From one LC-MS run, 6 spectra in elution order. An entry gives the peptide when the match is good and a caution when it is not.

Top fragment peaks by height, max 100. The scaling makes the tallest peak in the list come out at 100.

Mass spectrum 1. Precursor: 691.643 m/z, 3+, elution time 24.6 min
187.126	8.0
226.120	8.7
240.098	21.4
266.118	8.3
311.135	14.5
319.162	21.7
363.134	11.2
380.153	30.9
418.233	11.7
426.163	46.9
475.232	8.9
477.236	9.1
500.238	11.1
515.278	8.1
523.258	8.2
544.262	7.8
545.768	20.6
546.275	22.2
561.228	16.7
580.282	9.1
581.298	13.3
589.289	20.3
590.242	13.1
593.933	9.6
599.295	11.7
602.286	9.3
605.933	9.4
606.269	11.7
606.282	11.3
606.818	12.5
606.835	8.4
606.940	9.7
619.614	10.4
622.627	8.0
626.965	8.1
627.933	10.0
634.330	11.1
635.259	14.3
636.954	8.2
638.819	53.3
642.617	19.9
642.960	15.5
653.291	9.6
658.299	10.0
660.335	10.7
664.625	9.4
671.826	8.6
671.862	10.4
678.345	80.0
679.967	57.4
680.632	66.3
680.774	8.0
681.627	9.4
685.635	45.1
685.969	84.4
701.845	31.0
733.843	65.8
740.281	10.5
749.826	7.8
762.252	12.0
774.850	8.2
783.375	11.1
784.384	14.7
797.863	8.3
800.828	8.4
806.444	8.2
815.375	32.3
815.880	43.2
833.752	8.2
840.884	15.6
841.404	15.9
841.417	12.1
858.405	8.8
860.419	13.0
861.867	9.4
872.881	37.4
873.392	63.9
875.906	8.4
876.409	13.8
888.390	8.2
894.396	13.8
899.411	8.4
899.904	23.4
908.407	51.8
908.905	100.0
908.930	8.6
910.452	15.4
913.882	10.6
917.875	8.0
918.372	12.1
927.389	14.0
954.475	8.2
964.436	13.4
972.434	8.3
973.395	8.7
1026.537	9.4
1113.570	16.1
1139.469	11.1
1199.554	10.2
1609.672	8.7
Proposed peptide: none found

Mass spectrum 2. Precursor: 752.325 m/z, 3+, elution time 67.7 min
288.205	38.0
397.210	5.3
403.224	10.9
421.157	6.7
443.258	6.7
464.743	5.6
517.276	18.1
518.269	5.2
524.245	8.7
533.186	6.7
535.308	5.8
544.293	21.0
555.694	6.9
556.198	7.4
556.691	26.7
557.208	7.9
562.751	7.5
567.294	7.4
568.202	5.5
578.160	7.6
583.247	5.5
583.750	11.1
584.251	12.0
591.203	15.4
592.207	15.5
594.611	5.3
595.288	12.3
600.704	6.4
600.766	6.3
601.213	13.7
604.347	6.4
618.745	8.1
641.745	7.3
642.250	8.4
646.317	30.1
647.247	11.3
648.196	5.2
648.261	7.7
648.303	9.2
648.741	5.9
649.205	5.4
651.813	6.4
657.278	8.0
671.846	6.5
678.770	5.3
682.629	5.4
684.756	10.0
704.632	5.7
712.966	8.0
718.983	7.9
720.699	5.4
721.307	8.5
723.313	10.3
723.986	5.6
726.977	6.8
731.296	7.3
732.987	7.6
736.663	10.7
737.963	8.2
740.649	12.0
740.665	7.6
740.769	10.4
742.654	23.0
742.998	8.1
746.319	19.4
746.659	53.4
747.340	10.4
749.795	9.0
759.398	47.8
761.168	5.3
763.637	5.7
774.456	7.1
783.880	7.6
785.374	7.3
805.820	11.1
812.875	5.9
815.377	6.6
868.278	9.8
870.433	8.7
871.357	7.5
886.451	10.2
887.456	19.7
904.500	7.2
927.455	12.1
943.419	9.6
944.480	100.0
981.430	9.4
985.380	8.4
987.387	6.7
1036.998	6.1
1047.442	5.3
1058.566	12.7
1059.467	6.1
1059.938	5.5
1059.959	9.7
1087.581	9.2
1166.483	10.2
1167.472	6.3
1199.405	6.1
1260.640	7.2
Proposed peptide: HSAEVAGYQDSIGQLENDLR + an iron(III) ion in place of three protons (+52.911 Da) (site open)
Estimated probability: 0.90
Next best: -
Fragment assignments: 288.205: y2, 403.224: y3, 517.276: y4, 524.245: b5, 595.288: b6, 646.317: y5, 647.247: b12-H2O^2, 648.261: y11-NH3^2, 684.756: b13^2, 746.319: precursor-H2O^3, 746.659: precursor-NH3^3, 759.398: y6, 815.377: b8, 870.433: y7-NH3, 887.456: y7, 927.455: y8-NH3, 943.419: b9, 944.480: y8, 1059.467: y19^2

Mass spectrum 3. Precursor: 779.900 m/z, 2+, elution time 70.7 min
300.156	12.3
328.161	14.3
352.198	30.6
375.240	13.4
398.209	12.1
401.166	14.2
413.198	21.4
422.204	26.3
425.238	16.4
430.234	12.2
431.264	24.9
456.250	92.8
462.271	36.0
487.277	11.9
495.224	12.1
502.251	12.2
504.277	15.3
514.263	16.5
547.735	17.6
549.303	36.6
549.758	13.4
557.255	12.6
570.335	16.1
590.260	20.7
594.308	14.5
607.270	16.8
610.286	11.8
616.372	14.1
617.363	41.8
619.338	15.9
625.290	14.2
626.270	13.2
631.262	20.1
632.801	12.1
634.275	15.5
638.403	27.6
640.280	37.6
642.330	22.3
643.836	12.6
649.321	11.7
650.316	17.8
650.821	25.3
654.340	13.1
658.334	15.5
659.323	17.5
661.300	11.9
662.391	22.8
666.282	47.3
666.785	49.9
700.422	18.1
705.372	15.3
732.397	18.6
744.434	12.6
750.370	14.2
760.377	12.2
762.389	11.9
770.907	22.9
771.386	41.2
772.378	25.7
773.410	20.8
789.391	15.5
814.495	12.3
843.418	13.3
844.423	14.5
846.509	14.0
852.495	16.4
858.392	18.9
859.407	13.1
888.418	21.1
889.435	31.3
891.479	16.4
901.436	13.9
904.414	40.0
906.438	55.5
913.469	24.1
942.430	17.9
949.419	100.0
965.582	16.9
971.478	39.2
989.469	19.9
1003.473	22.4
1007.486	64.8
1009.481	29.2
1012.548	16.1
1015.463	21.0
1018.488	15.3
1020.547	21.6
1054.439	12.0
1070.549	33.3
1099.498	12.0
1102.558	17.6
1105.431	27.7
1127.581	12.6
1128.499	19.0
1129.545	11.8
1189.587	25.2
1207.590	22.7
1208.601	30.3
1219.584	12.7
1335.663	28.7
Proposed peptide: none found

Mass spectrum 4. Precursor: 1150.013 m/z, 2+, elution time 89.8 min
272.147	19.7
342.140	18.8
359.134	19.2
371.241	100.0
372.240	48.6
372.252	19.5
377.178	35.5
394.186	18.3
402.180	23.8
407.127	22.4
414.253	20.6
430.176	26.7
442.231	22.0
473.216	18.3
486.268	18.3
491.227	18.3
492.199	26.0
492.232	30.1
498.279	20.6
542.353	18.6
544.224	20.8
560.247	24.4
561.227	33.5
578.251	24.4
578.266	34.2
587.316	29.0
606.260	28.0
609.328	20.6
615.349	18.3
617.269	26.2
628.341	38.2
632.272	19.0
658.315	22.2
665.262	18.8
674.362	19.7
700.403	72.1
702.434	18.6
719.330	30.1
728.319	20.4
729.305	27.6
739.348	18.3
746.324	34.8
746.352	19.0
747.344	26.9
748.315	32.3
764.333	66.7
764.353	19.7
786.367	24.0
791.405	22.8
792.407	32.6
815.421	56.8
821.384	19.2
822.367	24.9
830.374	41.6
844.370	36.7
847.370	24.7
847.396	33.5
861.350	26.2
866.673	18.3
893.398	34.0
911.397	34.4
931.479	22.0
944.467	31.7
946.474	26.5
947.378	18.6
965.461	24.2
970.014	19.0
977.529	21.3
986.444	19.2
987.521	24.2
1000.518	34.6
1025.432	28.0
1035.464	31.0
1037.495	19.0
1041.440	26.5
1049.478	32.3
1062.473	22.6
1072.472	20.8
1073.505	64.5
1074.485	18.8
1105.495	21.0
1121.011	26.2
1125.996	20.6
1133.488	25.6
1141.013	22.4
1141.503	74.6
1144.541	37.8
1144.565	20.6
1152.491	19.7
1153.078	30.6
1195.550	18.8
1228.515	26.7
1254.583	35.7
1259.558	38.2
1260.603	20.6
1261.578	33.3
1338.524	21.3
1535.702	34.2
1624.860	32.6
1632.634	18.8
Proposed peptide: ASAFNSWFEN[Deamidated]AEEDLTDPVR
Estimated probability: 0.99
Next best: -
Modified residues: deamidation on N10 | Calculated monoisotopic mass: 2298.0077 Da
Fragment assignments: 371.241: y3, 377.178: b4, 473.216: b5-H2O, 486.268: y4, 491.227: b5, 560.247: b6-H2O, 561.227: b6-NH3, 578.251: b6, 587.316: y5, 700.403: y6, 746.324: b7-H2O, 764.333: b7, 815.421: y7, 893.398: b8-H2O, 911.397: b8, 944.467: y8, 1035.464: y17^2, 1062.473: y18-NH3^2, 1073.505: y9, 1105.495: y19-H2O^2, 1141.013: precursor-H2O^2, 1141.503: precursor-NH3^2, 1144.541: y10, 1259.558: y11, 1338.524: b12-NH3, 1535.702: y13

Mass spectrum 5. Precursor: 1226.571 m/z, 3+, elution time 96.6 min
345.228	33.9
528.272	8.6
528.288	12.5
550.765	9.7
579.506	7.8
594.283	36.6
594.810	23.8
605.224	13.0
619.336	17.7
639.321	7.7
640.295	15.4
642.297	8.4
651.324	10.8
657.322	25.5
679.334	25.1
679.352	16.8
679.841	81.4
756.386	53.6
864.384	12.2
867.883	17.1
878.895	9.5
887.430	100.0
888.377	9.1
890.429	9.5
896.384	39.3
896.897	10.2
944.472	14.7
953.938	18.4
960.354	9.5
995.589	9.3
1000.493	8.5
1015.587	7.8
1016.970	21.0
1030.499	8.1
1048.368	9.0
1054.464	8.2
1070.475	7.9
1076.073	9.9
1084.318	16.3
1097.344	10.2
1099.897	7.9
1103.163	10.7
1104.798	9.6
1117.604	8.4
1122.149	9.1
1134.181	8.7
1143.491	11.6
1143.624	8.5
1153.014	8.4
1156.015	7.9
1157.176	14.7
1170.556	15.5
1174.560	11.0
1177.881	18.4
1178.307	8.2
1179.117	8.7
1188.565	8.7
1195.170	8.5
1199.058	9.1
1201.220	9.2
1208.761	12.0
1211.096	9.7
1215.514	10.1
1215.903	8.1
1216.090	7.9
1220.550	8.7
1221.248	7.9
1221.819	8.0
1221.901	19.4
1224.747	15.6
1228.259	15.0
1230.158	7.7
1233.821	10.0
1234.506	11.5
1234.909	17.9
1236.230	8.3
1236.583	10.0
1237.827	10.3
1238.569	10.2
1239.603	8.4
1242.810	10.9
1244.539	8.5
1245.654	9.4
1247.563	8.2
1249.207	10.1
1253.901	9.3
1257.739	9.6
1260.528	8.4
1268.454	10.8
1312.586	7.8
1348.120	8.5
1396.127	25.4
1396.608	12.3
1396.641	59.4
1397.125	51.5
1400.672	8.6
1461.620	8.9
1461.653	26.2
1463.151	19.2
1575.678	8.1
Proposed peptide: IAGTNAEVMPAQWEFQIGPC[Trioxidation]EGISM[Oxidation]GDHLWVAR
Estimated probability: 0.35
Next best: -
Fragment assignments: 345.228: y3, 528.272: b6, 550.765: y9^2, 594.283: y10^2, 639.321: b7-H2O, 640.295: b7-NH3, 657.322: b7, 679.334: y12^2, 756.386: b8, 867.883: y15^2, 887.430: b9, 896.384: y16^2, 1016.970: y18^2, 1170.556: y10-NH3, 1220.550: precursor-H2O^3, 1396.127: y24^2, 1461.653: y25^2, 1575.678: y27^2

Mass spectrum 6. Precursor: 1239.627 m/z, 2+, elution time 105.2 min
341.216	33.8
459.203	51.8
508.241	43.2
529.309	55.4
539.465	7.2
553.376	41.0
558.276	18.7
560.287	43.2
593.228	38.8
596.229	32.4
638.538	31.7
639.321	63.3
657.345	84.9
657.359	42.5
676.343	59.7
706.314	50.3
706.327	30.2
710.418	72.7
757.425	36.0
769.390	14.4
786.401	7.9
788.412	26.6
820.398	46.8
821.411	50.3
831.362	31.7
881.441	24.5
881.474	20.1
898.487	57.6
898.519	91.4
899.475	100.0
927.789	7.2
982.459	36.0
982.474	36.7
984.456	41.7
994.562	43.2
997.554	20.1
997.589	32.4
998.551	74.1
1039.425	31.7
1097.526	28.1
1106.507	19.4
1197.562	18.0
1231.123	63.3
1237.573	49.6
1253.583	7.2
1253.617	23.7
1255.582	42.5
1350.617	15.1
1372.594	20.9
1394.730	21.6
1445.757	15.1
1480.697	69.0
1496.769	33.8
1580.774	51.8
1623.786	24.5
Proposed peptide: SEVELVQLVIDGVN[Deamidated]YLIDC[Propionamide]ER
Estimated probability: 0.80
Next best: -
Fragment assignments: 341.216: int(LVQ), 558.276: b5, 593.228: y4, 657.345: b6, 706.314: y5, 881.474: b8-NH3, 898.487: b8, 982.459: y7, 997.554: b9, 1231.123: precursor-NH3^2, 1253.583: y10, 1350.617: y11-H2O, 1496.769: b14, 1580.774: y13

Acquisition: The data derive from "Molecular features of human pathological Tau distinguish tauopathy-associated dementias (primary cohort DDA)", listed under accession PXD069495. The sample originates from Homo sapiens. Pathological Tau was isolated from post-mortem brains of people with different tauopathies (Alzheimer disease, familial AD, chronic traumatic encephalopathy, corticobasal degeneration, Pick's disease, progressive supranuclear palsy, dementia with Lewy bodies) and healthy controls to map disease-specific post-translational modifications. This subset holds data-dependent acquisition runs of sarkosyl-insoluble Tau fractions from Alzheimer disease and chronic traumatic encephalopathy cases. Experimental condition: material: cerebral cortex; clinical group: Alzheimer disease; extract: sarkosyl-insoluble fraction. The peptides result from digestion with trypsin. For these measurements the instrument was timsTOF Pro.